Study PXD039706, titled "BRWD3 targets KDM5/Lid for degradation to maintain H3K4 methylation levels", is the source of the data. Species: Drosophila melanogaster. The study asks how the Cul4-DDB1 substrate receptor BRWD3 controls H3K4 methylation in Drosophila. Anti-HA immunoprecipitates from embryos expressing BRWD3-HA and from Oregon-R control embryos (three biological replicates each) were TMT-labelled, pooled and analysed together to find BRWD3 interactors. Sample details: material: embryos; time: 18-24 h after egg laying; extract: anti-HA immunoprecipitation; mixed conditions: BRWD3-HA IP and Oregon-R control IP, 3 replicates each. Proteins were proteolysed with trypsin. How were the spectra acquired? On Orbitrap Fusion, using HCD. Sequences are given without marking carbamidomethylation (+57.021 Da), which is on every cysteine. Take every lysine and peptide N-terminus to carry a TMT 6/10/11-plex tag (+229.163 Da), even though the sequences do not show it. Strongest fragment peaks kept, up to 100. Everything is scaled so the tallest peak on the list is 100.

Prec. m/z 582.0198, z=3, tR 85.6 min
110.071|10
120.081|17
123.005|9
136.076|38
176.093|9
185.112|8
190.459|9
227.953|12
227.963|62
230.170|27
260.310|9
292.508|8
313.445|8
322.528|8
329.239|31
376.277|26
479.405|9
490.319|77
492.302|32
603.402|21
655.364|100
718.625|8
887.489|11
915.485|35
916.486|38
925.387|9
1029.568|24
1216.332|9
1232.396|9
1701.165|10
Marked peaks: Imm-Y = 136.076 | whole tag = 230.170 | b1+ = 329.239 | y1+ = 376.277 | y2+ = 490.319 | b2+ = 492.302 | y3+ = 603.402 | b3+ = 655.364 | a5+ = 887.489 | b5+ = 915.485 | b5+ 13C = 916.486
Match: VYYPYLLINK
P(correct): 99%
Monoisotopic mass: 1743.0377 Da
Error: -0.1 ppm
Share of listed intensity explained: 64%
Organism: Drosophila melanogaster
Measured neutral mass: 1743.038 Da
Order taken from the database: P4-Y5